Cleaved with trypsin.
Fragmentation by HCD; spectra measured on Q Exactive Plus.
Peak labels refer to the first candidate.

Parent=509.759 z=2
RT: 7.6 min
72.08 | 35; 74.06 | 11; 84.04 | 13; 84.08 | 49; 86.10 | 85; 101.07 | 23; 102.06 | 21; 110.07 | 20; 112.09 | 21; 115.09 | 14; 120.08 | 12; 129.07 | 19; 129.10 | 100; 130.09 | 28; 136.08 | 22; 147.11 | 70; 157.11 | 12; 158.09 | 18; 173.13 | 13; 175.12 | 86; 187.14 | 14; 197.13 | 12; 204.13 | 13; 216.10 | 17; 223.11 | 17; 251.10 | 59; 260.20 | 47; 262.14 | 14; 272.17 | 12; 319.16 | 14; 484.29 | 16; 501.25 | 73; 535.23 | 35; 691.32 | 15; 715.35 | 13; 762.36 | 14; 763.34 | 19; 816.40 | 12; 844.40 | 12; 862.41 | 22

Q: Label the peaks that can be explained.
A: 175.12: y1 +R, 535.23: y4 +AC[Carbamidomethyl]E, 763.34: y6 +VE, 862.41: y7 +V, 484.29: b4, 715.35: b6 +AC[Carbamidomethyl], 844.40: b7 +E, 157.11: y1-18, 158.09: y1-17, 816.40: a7, 501.25: prec-17^2, 72.08: immonium V, 84.04: immonium E-18, 102.06: immonium E, 112.09: immonium R-17

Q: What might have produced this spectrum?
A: RVVEAC[Carbamidomethyl]ER
Certainty: 99%
Lower-ranked matches: none found

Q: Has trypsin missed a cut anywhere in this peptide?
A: 1, located after R1.

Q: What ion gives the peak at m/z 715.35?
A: m/z 715.35 corresponds to b6, i.e. the first 6 residues (RVVEAC), charge 1+.